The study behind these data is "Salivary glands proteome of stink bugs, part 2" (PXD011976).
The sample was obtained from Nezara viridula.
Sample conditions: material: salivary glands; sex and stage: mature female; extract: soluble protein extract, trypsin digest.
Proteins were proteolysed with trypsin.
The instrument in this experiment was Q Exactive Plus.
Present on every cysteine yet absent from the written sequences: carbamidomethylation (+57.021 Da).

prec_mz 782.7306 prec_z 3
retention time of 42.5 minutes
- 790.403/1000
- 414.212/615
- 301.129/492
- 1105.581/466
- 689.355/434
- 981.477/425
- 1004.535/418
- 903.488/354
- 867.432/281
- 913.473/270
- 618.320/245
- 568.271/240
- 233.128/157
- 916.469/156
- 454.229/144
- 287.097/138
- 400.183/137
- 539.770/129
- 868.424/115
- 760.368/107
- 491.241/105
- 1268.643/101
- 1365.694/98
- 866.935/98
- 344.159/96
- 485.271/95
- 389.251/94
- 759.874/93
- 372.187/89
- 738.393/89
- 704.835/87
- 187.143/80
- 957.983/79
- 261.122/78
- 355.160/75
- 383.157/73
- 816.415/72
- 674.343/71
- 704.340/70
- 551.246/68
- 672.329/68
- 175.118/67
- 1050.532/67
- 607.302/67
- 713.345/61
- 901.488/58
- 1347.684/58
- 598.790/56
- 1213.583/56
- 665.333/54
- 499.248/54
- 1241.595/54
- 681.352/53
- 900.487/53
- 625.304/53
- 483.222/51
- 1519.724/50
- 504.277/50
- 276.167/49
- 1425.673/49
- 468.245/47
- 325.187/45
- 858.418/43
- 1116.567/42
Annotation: 175.118 = y1 +R | 276.167 = y2 +T | 389.251 = y3 +L | 504.277 = y4 +D | 618.320 = y5 +N | 689.355 = y6 +A | 790.403 = y7 +T | 903.488 = y8 +L | 1004.535 = y9 +T | 1105.581 = y10 +T | 1268.643 = y11 +Y | 1365.694 = y12 +P | 301.129 = b2 +YH | 414.212 = b3 +I | 625.304 = b6 +PGG | 738.393 = b7 +L | 867.432 = b8 +E | 981.477 = b9 +N | 491.241 = b9(2+) | 539.770 = b10(2+) +P | 1241.595 = b11 +Y | 672.329 = y6-NH3 | 1347.684 = y12-H2O | 674.343 = y12-H2O(2+) | 957.983 = y18-H2O(2+) | 607.302 = b6-H2O | 1425.673 = b13-H2O | 713.345 = b13-H2O(2+) | 233.128 = int PY-CO | 261.122 = int PY | 325.187 = int IPGG | 454.229 = int LENP | 568.271 = int PGGLEN
Call: YHIPGGLENPYTTLTANDLTR
Estimated probability: 99%
Modified residues: none | Backbone bonds with an ion: 17 of 20 | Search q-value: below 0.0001 | Order not shown by the fragments: Y1-H2, P4-G6